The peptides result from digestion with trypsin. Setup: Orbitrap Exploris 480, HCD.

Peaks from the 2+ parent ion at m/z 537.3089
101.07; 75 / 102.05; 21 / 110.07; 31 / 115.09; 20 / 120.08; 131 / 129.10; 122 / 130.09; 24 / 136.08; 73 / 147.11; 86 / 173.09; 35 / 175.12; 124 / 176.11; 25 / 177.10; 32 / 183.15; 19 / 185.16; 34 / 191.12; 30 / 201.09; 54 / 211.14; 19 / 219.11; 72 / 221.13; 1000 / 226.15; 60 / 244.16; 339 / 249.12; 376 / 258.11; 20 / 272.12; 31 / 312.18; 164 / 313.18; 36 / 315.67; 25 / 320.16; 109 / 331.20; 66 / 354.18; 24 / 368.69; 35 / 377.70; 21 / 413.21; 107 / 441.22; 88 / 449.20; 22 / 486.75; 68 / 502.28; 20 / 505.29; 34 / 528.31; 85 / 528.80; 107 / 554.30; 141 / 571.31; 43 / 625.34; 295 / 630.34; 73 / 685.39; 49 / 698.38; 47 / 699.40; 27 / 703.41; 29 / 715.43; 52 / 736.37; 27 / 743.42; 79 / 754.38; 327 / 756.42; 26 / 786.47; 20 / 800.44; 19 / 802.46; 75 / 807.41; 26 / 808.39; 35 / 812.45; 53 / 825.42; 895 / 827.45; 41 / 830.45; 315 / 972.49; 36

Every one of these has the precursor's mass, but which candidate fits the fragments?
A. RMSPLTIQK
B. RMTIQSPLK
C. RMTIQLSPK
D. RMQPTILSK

C. b and y ions matched to peaks: 2 for A, 5 for B, 9 for C and 2 for D.

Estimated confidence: 0.99
Fragment matches:
101.07 imm(Q)
129.10 y1-H2O+
130.09 y1-NH3+
147.11 y1+
226.15 y2-H2O+
244.16 y2+
315.67 b5++
331.20 y3+
502.28 b4+
528.31 parent-H2O++
528.80 parent-NH3++
630.34 b5+
715.43 a6+
743.42 b6+
786.47 y7+
802.46 a7+
812.45 b7-H2O+
830.45 b7+
Likely interfering peptide: TFAEALEHR [z=2] - y1+ 175.12, b2+ 249.12, y2+ 312.18, b3+ 320.16, y3+ 441.22, b4+ 449.20, y4+ 554.30, y5+ 625.34, y6+ 754.38, y7+ 825.42, y8+ 972.49